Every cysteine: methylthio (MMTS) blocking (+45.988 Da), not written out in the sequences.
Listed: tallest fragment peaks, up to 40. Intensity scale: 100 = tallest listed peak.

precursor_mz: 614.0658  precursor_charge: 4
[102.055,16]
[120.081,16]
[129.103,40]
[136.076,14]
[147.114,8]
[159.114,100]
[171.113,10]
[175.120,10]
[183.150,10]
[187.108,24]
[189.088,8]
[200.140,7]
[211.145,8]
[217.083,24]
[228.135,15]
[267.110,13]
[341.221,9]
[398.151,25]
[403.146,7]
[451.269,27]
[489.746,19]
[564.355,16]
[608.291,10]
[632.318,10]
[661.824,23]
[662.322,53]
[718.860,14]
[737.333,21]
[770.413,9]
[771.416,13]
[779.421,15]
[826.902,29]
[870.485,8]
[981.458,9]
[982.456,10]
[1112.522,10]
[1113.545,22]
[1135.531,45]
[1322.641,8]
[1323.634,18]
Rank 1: EHMPIEINLLKPDDDELYLR - 90%
Monoisotopic mass: 2452.2308 Da | Precursor error: +1.3 ppm | Matched intensity: 28% | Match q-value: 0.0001 | Protein match: [Pyruvate dehydrogenase (acetyl-transferring)] kinase 1, mitochondrial (PKP1, P40530) | Precursor neutral mass: 2452.234 Da | Order not shown by the fragments: E1-H2, P4-I5, I7-L10, P12-E16, Y18-L19
Peak annotations:
- y1, 175.120
- y3, 451.269
- y4, 564.355
- y9, 1135.531
- y10²⁺, 632.318
- b2, 267.110
- b3, 398.151
- b5, 608.291
- b6, 737.333
- a1, 102.055
- int INL, 341.221
- imm. Y, 136.076

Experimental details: Origin (species): Saccharomyces cerevisiae. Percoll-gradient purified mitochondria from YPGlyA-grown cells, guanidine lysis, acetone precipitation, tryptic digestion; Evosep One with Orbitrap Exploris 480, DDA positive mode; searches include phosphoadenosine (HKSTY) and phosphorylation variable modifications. Sample conditions: material: mitochondria; method: Orbitrap Exploris 480, DDA positive mode. The proteins underwent trypsin digestion.